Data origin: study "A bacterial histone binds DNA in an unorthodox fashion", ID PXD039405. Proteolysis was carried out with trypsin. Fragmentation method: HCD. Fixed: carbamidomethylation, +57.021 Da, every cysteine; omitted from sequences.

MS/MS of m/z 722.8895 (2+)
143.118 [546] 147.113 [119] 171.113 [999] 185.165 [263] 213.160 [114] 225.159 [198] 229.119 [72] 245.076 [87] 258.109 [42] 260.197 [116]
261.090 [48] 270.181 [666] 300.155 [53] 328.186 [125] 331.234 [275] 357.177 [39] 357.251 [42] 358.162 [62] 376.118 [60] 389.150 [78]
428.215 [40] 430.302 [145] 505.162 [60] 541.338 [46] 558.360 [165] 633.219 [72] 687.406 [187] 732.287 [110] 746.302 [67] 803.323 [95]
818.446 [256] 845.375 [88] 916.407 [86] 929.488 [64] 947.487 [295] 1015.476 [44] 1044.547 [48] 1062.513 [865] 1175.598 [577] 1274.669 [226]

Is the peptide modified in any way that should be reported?
No, there is none to report.

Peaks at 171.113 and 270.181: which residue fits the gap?
The gap amounts to 99.068; the matching residue is valine (V) at residue mass 99.068.

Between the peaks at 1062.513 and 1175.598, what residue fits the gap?
The two peaks differ by 113.085; this matches leucine or isoleucine (L/I), residue mass 113.084.

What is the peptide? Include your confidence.
AVVLDEMEQVALK
Conf.: confident, 99%
Other candidates: none

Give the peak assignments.
a2 143.118
y1 147.113
b2 171.113
internal VL-28 185.165
internal VL 213.160
internal LD 229.119
internal DE 245.076
internal EQ 258.109
y2 260.197
internal EM 261.090
b3 270.181
internal VLD 328.186
y3 331.234
internal EQV 357.177
internal LDE 358.162
internal DEM 376.118
internal MEQ 389.150
internal EQVA 428.215
y4 430.302
internal DEME 505.162
y5-17 541.338
y5 558.360
y6 687.406
y7 818.446
y8 947.487
b9 1015.476
y9 1062.513
y10 1175.598
y11 1274.669

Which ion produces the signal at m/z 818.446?
Peak m/z 818.446 -> y7: the last 7 residues (MEQVALK), charge 1+.

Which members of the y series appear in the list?
y1, y2, y3, y4, y5, y6, y7, y8, y9, y10 and y11.

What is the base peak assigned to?
That's b2 at m/z 171.113, in other words the first 2 residues (AV), charge 1+.